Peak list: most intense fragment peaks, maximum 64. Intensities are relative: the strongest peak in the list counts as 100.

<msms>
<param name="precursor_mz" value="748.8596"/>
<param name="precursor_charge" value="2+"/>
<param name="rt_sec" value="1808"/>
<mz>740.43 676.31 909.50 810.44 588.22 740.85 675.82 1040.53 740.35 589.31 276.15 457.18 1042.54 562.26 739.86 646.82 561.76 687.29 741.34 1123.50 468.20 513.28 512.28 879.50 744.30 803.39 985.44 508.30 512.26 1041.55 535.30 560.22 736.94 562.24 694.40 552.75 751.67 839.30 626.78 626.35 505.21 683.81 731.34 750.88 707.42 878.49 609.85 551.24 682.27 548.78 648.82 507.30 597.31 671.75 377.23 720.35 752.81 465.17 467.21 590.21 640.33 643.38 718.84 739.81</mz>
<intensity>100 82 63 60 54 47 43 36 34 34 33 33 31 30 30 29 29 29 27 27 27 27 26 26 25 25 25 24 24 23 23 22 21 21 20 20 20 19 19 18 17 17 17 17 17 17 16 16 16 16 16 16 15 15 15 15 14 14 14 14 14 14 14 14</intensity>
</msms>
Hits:
1) GFDHMVGLQHVEK | secure, 99%
Modifications: none
Formula: C66H101N19O19S
Precursor error: -13.0 ppm
Share of listed intensity explained: 44%
Backbone bonds with an ion: 12 of 12
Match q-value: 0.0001
Measured neutral mass: 1495.705 Da
Order not fixed by the main ion series: none
Labelled peaks:
  276.15 y2
  457.18 b4
  512.26 y9-NH3^2+
  512.28 y4
  552.75 b10-H2O^2+
  561.76 b10^2+
  562.26 b10^2+ 13C
  588.22 b5
  589.31 y10^2+
  640.33 y5
  646.82 y11^2+
  675.82 b12^2+
  687.29 b6
  720.35 y12^2+
  739.86 parent-H2O^2+
  740.35 parent-NH3^2+
  740.85 parent-NH3^2+ 13C
  744.30 b7
  810.44 y7
  909.50 y8
  985.44 b9
  1040.53 y9

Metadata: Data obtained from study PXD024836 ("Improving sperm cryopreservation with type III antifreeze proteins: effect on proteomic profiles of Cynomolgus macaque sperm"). Enzymatic digestion was performed using trypsin. Instrument for these spectra: timsTOF Pro.